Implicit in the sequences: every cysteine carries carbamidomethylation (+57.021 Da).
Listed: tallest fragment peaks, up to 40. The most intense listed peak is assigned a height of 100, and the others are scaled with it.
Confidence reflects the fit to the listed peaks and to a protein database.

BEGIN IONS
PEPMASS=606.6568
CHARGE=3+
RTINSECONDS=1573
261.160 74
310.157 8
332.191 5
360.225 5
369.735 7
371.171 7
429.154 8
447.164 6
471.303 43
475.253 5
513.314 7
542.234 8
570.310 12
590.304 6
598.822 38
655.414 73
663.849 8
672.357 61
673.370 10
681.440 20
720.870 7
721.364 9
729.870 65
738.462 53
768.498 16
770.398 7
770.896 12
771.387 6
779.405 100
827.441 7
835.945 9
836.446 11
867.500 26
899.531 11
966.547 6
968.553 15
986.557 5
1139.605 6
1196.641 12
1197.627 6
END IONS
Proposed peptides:
1. FLVDFGGNTEGPLPAKR [0.99]
PTMs: none | Share of listed intensity explained: 76% | Bonds covered: 11 of 16 | Source protein: DUF6484 domain-containing protein (MXAN_2094, Q1DAK1) | Residues: 38-54 | Observed mass: 1816.949 Da | Order not shown by the fragments: G7-N8, P12-L13, P14-R17
Assigned peaks:
261.160: b(2)
360.225: b(3)
369.735: y(7)^2
471.303: y(4)
475.253: b(4)
570.310: y(11)^2
590.304: y(12)-17^2
598.822: y(12)^2
663.849: y(13)-17^2
672.357: y(13)^2
681.440: y(6)
720.870: y(14)-18^2
721.364: y(14)-17^2
729.870: y(14)^2
738.462: y(7)
770.398: y(15)-18^2
770.896: y(15)-17^2
779.405: y(15)^2
835.945: y(16)^2
836.446: y(16)^2 isotope
867.500: y(8)
968.553: y(9)
1196.641: y(12)

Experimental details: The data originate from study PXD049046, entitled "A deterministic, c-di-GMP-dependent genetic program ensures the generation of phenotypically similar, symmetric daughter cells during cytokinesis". The analysed material came from Myxococcus xanthus. Sample details: material: cells; treatment: biotin 100 µM and cephalexin 35 µg/ml; time: 4 h; medium: 1% CTT liquid medium; extract: streptavidin enrichment of biotinylated proteins, on-bead tryptic digest. Proteins were proteolysed with trypsin. For these measurements the instrument was Orbitrap Exploris 480 and fragmentation was done by HCD.